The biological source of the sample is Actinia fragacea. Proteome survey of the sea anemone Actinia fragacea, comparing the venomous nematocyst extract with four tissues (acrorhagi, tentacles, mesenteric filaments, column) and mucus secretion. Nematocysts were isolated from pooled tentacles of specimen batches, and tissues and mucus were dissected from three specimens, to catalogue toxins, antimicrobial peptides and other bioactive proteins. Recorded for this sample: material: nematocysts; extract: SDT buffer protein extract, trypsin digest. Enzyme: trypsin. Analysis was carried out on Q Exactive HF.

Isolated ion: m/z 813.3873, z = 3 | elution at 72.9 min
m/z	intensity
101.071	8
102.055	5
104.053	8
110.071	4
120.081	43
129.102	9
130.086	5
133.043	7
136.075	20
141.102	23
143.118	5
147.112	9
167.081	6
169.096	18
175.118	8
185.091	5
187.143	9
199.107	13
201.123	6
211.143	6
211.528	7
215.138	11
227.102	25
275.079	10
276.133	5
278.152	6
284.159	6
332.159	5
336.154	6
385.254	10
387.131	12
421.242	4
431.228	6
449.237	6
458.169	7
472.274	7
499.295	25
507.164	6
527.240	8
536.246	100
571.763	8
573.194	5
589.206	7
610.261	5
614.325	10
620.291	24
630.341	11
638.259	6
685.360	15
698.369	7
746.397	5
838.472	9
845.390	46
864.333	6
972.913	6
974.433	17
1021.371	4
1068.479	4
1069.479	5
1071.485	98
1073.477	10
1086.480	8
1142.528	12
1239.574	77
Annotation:
| m/z | ion |
|---|---|
| 102.055 | imm E |
| 120.081 | imm F |
| 133.043 | imm C(cam) |
| 136.075 | imm Y |
| 141.102 | int(PA-CO) |
| 169.096 | int(PA) |
| 175.118 | y1 |
| 187.143 | a2 |
| 199.107 | int(PE-CO) |
| 201.123 | int(LS) |
| 211.143 | int(LP) |
| 215.138 | b2 |
| 227.102 | int(PE) |
| 275.079 | int(C(cam)GG) |
| 284.159 | b3-H2O |
| 336.154 | int(TSF) |
| 385.254 | y3 |
| 387.131 | int(PEC(cam)) |
| 421.242 | a4 |
| 431.228 | b4-H2O |
| 449.237 | b4 |
| 458.169 | int(APEC(cam)) |
| 499.295 | y4 |
| 527.240 | y9-H2O++ |
| 536.246 | y9++ |
| 571.763 | y10++ |
| 573.194 | int(PEC(cam)AD) |
| 614.325 | y5 |
| 620.291 | y11++ |
| 685.360 | y6 |
| 845.390 | y7 |
| 974.433 | y8 |
| 1068.479 | b10-H2O |
| 1069.479 | b10-H2O M+1 |
| 1071.485 | y9 |
| 1086.480 | b10 |
| 1142.528 | y10 |
| 1239.574 | y11 |
Candidate sequences: {"ITSFLSYC(cam)GGLPAPEC(cam)ADNPLR": 0.99}
Modifications: carbamidomethylation on C8 and carbamidomethylation on C16
Chemical formula: C106H164N28O34S2
Error: -0.2 ppm
Cleavages seen: 13 of 21
Protein: Alpha-aminoadipic semialdehyde synthase, mitochondrial-like (LOC116286530, A0A6P8GZJ6)
Protein positions: 644-665
Residues whose order the peaks leave open: I1-T2, S3-F4, L5-G10, P20-L21